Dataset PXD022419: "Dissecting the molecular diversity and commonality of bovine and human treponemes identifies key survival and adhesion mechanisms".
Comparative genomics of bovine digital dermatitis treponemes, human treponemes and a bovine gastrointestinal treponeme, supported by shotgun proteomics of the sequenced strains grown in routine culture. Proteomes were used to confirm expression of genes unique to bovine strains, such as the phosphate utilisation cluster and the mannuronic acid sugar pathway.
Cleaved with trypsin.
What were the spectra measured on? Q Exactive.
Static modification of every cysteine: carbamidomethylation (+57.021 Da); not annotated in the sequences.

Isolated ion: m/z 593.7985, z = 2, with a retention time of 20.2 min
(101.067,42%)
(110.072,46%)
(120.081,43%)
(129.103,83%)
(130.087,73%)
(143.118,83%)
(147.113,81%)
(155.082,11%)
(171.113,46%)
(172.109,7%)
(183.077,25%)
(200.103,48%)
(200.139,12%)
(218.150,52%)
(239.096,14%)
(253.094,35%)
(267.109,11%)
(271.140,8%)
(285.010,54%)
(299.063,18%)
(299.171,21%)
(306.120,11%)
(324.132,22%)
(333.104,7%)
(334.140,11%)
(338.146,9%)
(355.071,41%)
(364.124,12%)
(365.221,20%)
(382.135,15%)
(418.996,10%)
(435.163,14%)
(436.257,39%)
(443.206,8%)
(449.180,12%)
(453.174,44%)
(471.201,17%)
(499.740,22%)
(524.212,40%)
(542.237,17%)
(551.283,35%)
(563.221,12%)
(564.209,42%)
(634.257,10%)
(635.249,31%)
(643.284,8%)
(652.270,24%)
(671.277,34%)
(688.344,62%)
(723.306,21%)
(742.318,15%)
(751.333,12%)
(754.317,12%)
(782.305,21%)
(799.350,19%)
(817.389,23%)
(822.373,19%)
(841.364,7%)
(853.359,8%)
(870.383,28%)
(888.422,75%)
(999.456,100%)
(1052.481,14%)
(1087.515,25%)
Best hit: VAQAEHDAFAK
Probability: 99%
Calculated monoisotopic mass: 1185.5778 Da
Precursor mass error: +3.9 ppm
Backbone bonds with an ion: 10 of 10
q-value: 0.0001
Neutral mass: 1185.582 Da
Peak annotations:
| m/z | ion |
|---|---|
| 999.456 | y(9)-NH3 |
| 143.118 | a(2) |
| 129.103 | y(1)-H2O |
| 147.113 | y(1) |
| 888.422 | y(8) |
| 130.087 | y(1)-NH3 |
| 688.344 | y(6) |
| 218.150 | y(2) |
| 200.103 | int AQ |
| 171.113 | b(2) |
| 110.072 | imm. H |
| 453.174 | int AEHD |
| 120.081 | imm. F |
| 436.257 | y(4) |
| 253.094 | int HD |
| 551.283 | y(5) |
| 1087.515 | y(10) |
| 817.389 | y(7) |
| 499.740 | y(9)-H2O^2 |
| 324.132 | int HDA |
| 299.171 | b(3) |
| 365.221 | y(3) |
| 822.373 | b(8) |
| 471.201 | int HDAF |
| 382.135 | int EHD |
| 751.333 | b(7) |
| 364.124 | int EHD-H2O |
| 200.139 | y(2)-H2O |
| 334.140 | int DAF |
| 267.109 | int EH |
| 338.146 | int AEH |
| 271.140 | int AQA |
| 172.109 | int AQ-CO |